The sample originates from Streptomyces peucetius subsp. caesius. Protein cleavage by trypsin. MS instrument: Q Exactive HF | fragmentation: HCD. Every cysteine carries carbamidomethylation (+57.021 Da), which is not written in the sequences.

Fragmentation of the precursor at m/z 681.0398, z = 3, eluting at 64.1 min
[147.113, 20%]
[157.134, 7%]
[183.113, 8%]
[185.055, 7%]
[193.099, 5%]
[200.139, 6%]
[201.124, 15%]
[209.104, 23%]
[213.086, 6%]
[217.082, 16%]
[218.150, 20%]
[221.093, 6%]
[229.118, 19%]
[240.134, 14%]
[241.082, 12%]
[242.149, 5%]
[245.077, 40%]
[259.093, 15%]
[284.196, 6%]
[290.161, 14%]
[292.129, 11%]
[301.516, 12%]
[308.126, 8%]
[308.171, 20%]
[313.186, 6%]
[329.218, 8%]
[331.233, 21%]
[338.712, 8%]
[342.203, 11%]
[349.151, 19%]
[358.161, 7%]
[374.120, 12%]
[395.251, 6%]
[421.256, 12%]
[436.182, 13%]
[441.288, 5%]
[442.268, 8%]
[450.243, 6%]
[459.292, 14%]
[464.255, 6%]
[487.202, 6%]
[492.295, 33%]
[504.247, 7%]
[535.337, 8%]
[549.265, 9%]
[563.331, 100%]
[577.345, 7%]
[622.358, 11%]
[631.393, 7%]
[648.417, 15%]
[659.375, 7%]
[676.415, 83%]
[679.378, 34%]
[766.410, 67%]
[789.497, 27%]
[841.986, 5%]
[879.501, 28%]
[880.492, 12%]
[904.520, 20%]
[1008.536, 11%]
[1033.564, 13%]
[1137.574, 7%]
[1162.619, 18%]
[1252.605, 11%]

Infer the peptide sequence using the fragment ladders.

Converting the precursor at m/z 681.0398 (3+) to neutral mass gives 2040.098 Da.

Here is the y series, read from the C-terminus and starting from water plus a proton (19.018):
y1 147.113: +128.095 = K
y2 218.150: +71.037 = A
y3 331.233: +113.083 = L/I
y4 459.292: +128.059 = Q
y5 622.358: +163.066 = Y
y6 679.378: +57.020 = G
y7 766.410: +87.032 = S
y8 879.501: +113.091 = L/I
y9 1008.536: +129.035 = E
y10 1137.574: +129.038 = E
y11 1252.605: +115.031 = D
Intact peptide (MH+) less the final y ion: 788.50 = an unread stretch

b series, N-terminal residue first, counted from a proton (1.007):
b2 209.104: +208.097 = a gap (could be A + H, in either order)
b3 308.171: +99.067 = V
b4 421.256: +113.085 = L/I
b5 492.295: +71.039 = A
b6 563.331: +71.036 = A
b7 676.415: +113.084 = L/I
b8 789.497: +113.082 = L/I
b9 904.520: +115.023 = D
b10 1033.564: +129.044 = E
b11 1162.619: +129.055 = E

Sequence with mass gaps: [208.097]VLAALLDEELSGYQLAK. Read L as L or I.

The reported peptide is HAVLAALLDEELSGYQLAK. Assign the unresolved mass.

HA accounts for the 208.097 gap (calc. 208.096).
The peptide's calculated mass is 2040.089 Da.

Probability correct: 99%
Fragment annotation:
mz,ion
147.11,y1
193.10,int. GY-CO
200.14,y2-H2O
201.12,y2-NH3
209.10,b2
217.08,int. DE-CO
218.15,y2
221.09,int. GY
229.12,int. LD
241.08,int. EE-H2O
242.15,int. QL
245.08,int. DE
259.09,int. EE
284.20,int. AVL
290.16,b3-H2O
292.13,int. YQ
308.13,int. SGY
308.17,b3
313.19,int. QLA
331.23,y3
338.71,b7++
342.20,int. LLD
349.15,int. GYQ
358.16,int. LDE
374.12,int. DEE
395.25,b8++
421.26,b4
436.18,int. SGYQ
442.27,y4-NH3
459.29,y4
487.20,int. LDEE
492.30,b5
535.34,a6
563.33,b6
622.36,y5
648.42,a7
676.42,b7
679.38,y6
766.41,y7
789.50,b8
879.50,y8
904.52,b9
1008.54,y9
1033.56,b10
1137.57,y10
1162.62,b11
1252.61,y11